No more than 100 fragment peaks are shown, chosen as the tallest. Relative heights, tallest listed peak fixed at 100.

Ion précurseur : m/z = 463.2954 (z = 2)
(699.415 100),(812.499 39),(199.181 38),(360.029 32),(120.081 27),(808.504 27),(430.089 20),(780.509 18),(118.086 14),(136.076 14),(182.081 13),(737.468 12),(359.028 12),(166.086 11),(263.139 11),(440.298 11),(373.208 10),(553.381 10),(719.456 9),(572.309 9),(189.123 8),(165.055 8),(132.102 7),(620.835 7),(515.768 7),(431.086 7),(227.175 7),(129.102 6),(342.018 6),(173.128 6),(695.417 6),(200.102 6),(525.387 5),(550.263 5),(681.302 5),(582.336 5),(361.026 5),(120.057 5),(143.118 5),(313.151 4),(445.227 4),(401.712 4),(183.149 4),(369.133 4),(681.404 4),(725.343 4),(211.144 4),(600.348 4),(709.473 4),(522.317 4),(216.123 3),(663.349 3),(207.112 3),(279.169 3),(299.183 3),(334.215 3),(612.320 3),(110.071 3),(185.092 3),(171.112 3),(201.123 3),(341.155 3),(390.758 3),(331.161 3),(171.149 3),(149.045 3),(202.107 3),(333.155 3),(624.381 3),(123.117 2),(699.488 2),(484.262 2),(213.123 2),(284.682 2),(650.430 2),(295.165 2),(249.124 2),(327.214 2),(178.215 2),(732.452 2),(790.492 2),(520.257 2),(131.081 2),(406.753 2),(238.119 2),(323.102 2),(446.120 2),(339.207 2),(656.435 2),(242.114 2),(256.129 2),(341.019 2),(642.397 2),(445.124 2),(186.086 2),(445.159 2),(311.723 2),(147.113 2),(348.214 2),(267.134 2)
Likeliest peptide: LLGRIPSAV
Confidence in the match: confident, 99%
Molecular formula: C42H76N12O11
Calculated monoisotopic mass: 924.5757 Da
Bond coverage: 8 of 8
Source protein: ATP synthase F(1) complex subunit beta, mitochondrial (ATP5F1B, P06576)
Protein positions: 321-329
Observed mass: 924.576 Da
Order taken from the database: none
Annotation:
y1: 118.086
y2-18: 171.112
int(IP-28): 183.149
int(PS): 185.092
y2: 189.123
a2: 199.181
int(IP): 211.144
b2: 227.175
int(PSA-18): 238.119
int(PSA): 256.129
int(LGR): 327.214
y4: 373.208
y8^2: 406.753
b4: 440.298
a5: 525.387
b5: 553.381
y6-18: 624.381
y6: 642.397
b6: 650.430
y7-18: 681.404
y7: 699.415
a7: 709.473
b7-18: 719.456
b7: 737.468
a8: 780.509
b8-18: 790.492
b8: 808.504
y8: 812.499

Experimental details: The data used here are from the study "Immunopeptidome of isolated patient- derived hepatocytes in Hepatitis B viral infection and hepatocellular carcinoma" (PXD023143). Source organism: Homo sapiens. Experimental condition: extract: HLA-I bound peptides (immunoprecipitation). The peptides were analyzed without enzymatic digestion. Measured on Orbitrap Fusion Lumos (HCD).